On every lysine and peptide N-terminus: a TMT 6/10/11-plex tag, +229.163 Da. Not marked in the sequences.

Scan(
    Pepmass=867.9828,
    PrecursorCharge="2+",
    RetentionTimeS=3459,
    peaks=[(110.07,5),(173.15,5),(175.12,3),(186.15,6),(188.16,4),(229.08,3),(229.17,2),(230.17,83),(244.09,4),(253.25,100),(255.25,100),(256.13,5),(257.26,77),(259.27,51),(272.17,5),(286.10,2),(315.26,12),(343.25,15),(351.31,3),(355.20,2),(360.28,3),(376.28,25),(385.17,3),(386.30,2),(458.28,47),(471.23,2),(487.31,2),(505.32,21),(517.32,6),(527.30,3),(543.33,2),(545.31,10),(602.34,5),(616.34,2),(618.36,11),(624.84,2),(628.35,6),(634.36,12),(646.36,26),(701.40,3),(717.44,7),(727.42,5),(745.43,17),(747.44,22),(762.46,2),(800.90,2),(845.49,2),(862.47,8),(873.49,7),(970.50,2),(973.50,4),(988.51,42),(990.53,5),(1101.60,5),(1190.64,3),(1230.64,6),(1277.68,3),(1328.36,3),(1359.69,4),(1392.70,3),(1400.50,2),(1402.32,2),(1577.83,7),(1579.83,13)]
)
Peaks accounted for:
230.17  cleaved tag
315.26  a1
343.25  b1
376.28  y1
458.28  b2
487.31  y2-H2O
505.32  y2
517.32  a3
527.30  b3-H2O
545.31  b3
618.36  a4
628.35  b4-H2O
634.36  y3
646.36  b4
727.42  b5-H2O
745.43  b5
747.44  y4
845.49  a6
862.47  y5
873.49  b6
970.50  b7-H2O
973.50  y6-NH3
988.51  b7
990.53  y6
1101.60  b8
1190.64  y8
1230.64  b9
1277.68  y9
1359.69  b10
1392.70  y10
Sequences that fit:
- LDSTVQDLEEK	firm
Formula: C69[13C]8H129N15[15N]2O27
Precursor mass error: +3.3 ppm
Matched intensity: 49%
Backbone bonds with an ion: 10 of 10
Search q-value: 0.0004
Protein match: Prefoldin subunit 6 (KIW84_022649, A0A9D4YBQ3)
Residues: 94-104
Taxon: Pisum sativum
Stretches of unproven order: none

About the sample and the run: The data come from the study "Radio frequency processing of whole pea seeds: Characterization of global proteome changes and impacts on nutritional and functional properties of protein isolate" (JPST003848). The analysed material came from Lathyrus oleraceus subsp. oleraceus. Sample conditions: material: seed protein isolate. Digestion: trypsin. Acquired on Q Exactive.